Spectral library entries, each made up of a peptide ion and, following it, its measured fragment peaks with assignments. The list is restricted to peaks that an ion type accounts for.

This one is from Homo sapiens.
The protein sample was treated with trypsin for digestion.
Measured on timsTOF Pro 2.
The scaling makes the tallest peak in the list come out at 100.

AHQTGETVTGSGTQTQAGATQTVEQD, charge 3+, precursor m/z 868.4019
244.092 5 y2-H2O
262.101 7 y2
357.175 5 int(VEQ)
373.131 13 y3-H2O
391.141 14 y3
463.228 7 b9^2
554.754 5 b12-H2O^2
591.260 18 y5
707.306 5 b7-H2O
725.315 10 b7
796.397 7 a8
819.371 7 b17-H2O^2
824.388 27 b8
828.377 31 b17^2
925.428 18 b9
934.416 6 b20-NH3^2
948.421 13 y9
998.470 12 b21-NH3^2
1019.465 10 y10
1048.477 8 b22-H2O^2
1048.990 30 b22-NH3^2
1057.486 32 b22^2
1069.495 9 b11
1147.518 15 y11
1355.629 10 b14
1456.662 16 b15
1584.737 8 b16
1638.737 6 b17-NH3
1678.729 6 y17
1884.885 13 b20
2012.895 6 b21
2113.964 28 b22
2195.031 100 b23-H2O
2213.035 80 b23
2324.059 41 b24-H2O
2342.080 96 b24
Confidence: 0.99

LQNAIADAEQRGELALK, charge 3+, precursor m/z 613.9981
342.186 2 int(QRG)
371.194 2 int(AIAD)
410.200 6 b4-NH3
522.306 2 y9^2
557.807 4 y10^2
608.328 6 prec-NH3^3
612.379 9 y6-H2O
797.418 4 b8
855.437 12 y16-NH3^2
914.557 4 y8
1229.663 5 y11
1300.688 53 y12
1413.754 25 y13
1484.804 54 y14
1581.805 8 y15-NH3
1598.841 100 y15
1693.853 7 b16
1726.893 4 y16
Confidence: 0.98

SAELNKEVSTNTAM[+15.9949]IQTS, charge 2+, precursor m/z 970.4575
317.144 3 y3-H2O
335.152 3 y3
389.183 3 int(M[+15.9949]IQ)
430.223 2 y4-H2O
448.247 6 y4
515.241 3 b5
595.274 3 y5
628.815 2 b12-H2O^2
664.312 5 b13-H2O^2
666.314 4 y6
754.367 3 b7-H2O
767.358 7 y7
772.379 11 b7
854.413 5 b8-NH3
863.399 5 y8-H2O
867.411 8 b16^2
871.446 48 b8
881.394 10 y8
917.945 14 b17^2
958.483 9 b9
964.439 8 y9-H2O
982.438 14 y9
1059.520 8 b10
1069.478 19 y10
1168.565 2 y11
1173.576 8 b11
1257.596 2 b12-NH3
1274.605 4 b12
1345.651 5 b13
1346.663 6 b13 isotope
1588.728 12 b15-NH3
1605.785 7 b15
1939.917 100 prec
Confidence: 0.99